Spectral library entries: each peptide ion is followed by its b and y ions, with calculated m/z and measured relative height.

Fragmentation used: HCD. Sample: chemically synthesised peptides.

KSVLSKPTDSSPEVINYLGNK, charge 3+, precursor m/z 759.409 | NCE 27
#1 (147.1128, 74) "y1"
#2 (216.1343, 220) "b2"
#3 (261.1557, 86) "y2"
#4 (315.2027, 77) "b3"
#5 (318.1772, 264) "y3"
#6 (411.2294, 11) "y7 2+"
#7 (421.2607, 9) "b8 2+"
#8 (428.2867, 186) "b4"
#9 (431.2613, 144) "y4"
#10 (460.7636, 11) "y8 2+"
#11 (478.7742, 109) "b9 2+"
#12 (515.3188, 138) "b5"
#13 (522.2902, 53) "b10 2+"
#14 (525.2849, 9) "y9 2+"
#15 (565.8062, 217) "b11 2+"
#16 (573.8113, 1000) "y10 2+"
#17 (594.3246, 142) "y5"
#18 (614.3326, 41) "b12 2+"
#19 (617.3273, 28) "y11 2+"
#20 (643.4138, 193) "b6"
#21 (660.8433, 25) "y12 2+"
#22 (678.8539, 263) "b13 2+"
#23 (708.3675, 445) "y6"
#24 (718.3568, 15) "y13 2+"
#25 (728.3881, 266) "b14 2+"
#26 (784.9302, 97) "b15 2+"
#27 (817.4070, 153) "y15 2+"
#28 (821.4516, 514) "y7"
#29 (841.5142, 17) "b8"
#30 (841.9516, 59) "b16 2+"
#31 (881.4545, 66) "y16 2+"
#32 (920.5200, 319) "y8"
#33 (923.4833, 72) "b17 2+"
#34 (924.9705, 85) "y17 2+"
#35 (956.5411, 55) "b9"
#36 (980.0253, 58) "b18 2+"
#37 (981.5126, 122) "y18 2+"
#38 (1008.5360, 21) "b19 2+"
#39 (1031.0468, 145) "y19 2+"
#40 (1043.5731, 53) "b10"
#41 (1049.5626, 155) "y9"
#42 (1065.5575, 56) "b20 2+"
#43 (1074.5627, 271) "y20 2+"
#44 (1130.6052, 364) "b11"
#45 (1146.6154, 700) "y10"
#46 (1233.6473, 84) "y11"
#47 (1320.6794, 77) "y12"
#48 (1356.7006, 26) "b13"
#49 (1435.7063, 28) "y13"
#50 (1455.7689, 28) "b14"
#51 (1633.8068, 104) "y15"

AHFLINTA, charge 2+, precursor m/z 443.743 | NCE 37
#1 (191.1026, 158) "y2"
#2 (209.1033, 562) "b2"
#3 (305.1456, 4) "y3"
#4 (356.1717, 1000) "b3"
#5 (399.2189, 17) "b7 2+"
#6 (469.2558, 451) "b4"
#7 (582.3398, 102) "b5"
#8 (678.3821, 3) "y6"
#9 (696.3828, 26) "b6"

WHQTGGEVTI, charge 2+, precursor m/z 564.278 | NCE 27
#1 (132.1019, 275) "y1"
#2 (233.1496, 1000) "y2"
#3 (324.1455, 162) "b2"
#4 (332.2180, 23) "y3"
#5 (398.6723, 96) "b7 2+"
#6 (448.2065, 67) "b8 2+"
#7 (452.2041, 88) "b3"
#8 (498.7303, 333) "b9 2+"
#9 (553.2518, 70) "b4"
#10 (610.2732, 45) "b5"
#11 (667.2947, 51) "b6"
#12 (796.3373, 680) "b7"
#13 (895.4057, 915) "b8"
#14 (996.4534, 210) "b9"

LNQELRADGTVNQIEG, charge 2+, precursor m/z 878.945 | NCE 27
#1 (205.0819, 55) "y2"
#2 (228.1343, 78) "b2"
#3 (318.1660, 107) "y3"
#4 (356.1928, 184) "b3"
#5 (446.2245, 39) "y4"
#6 (485.2354, 135) "b4"
#7 (499.2567, 11) "b9 2+"
#8 (549.7805, 75) "b10 2+"
#9 (560.2675, 52) "y5"
#10 (598.3195, 38) "b5"
#11 (599.3148, 93) "b11 2+"
#12 (656.3362, 298) "b12 2+"
#13 (659.3359, 9) "y6"
#14 (720.3655, 1000) "b13 2+"
#15 (754.4206, 202) "b6"
#16 (760.3835, 9) "y7"
#17 (765.3813, 14) "y14 2+"
#18 (776.9075, 239) "b14 2+"
#19 (817.4050, 11) "y8"
#20 (825.4577, 78) "b7"
#21 (841.4288, 41) "b15 2+"
#22 (940.4847, 208) "b8"
#23 (997.5061, 65) "b9"
#24 (1098.5538, 202) "b10"
#25 (1159.5702, 43) "y11"
#26 (1197.6222, 500) "b11"
#27 (1272.6543, 34) "y12"
#28 (1311.6652, 253) "b12"
#29 (1401.6969, 26) "y13"
#30 (1439.7238, 225) "b13"
#31 (1552.8077, 43) "b14"